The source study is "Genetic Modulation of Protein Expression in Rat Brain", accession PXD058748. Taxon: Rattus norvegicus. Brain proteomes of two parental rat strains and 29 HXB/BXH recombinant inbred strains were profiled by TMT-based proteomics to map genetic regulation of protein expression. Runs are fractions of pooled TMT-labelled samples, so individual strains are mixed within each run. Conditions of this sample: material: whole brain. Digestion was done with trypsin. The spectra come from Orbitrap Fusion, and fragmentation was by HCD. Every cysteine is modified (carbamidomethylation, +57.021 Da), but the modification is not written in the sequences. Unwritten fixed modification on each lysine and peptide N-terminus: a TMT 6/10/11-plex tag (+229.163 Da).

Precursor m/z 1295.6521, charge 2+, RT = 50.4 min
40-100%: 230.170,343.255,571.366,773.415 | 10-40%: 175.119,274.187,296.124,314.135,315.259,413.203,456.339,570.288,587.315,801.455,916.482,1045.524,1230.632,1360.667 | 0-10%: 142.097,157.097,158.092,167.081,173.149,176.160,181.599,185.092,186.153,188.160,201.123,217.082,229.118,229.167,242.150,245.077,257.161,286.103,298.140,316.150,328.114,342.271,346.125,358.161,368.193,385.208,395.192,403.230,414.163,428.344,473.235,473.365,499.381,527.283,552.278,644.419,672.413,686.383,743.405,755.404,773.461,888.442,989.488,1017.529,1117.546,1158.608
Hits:
1) LLDTEDELSDIQTDSVPSEVR	99%
Chemical formula: C106[13C]4H181N26[15N]O44
Error: +1.4 ppm
Cleavages seen: 18 of 20
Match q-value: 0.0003
Order not fixed by the main ion series: S9-D10, P17-S18
Ions assigned: [(157.097, "int(PS-CO)"), (158.092, "y1-NH3+"), (167.081, "int(PS-H2O)"), (175.119, "y1+"), (185.092, "int(PS)"), (201.123, "int(LS)"), (217.082, "int(DT)"), (229.118, "int(LD)"), (230.170, "whole tag"), (242.150, "int(IQ)"), (245.077, "int(ED)"), (257.161, "y2-NH3+"), (274.187, "y2+"), (296.124, "int(PSE-H2O)"), (298.140, "int(LSD-H2O)"), (314.135, "int(PSE)"), (315.259, "a1+"), (316.150, "int(LSD)"), (328.114, "int(DTE-H2O)"), (343.255, "b1+"), (346.125, "int(DTE)"), (358.161, "int(DEL)"), (403.230, "y3+"), (413.203, "int(VPSE)"), (428.344, "a2+"), (456.339, "b2+"), (473.235, "y4-NH3+"), (570.288, "y5-NH3+"), (571.366, "b3+"), (587.315, "y5+"), (644.419, "a4+"), (672.413, "b4+"), (686.383, "y6+"), (755.404, "y7-H2O+"), (773.415, "y7+"), (773.461, "a5+"), (801.455, "b5+"), (888.442, "y8+"), (916.482, "b6+"), (989.488, "y9+"), (1017.529, "a7+"), (1045.524, "b7+"), (1117.546, "y10+"), (1158.608, "b8+"), (1230.632, "y11+"), (1360.667, "b10+")]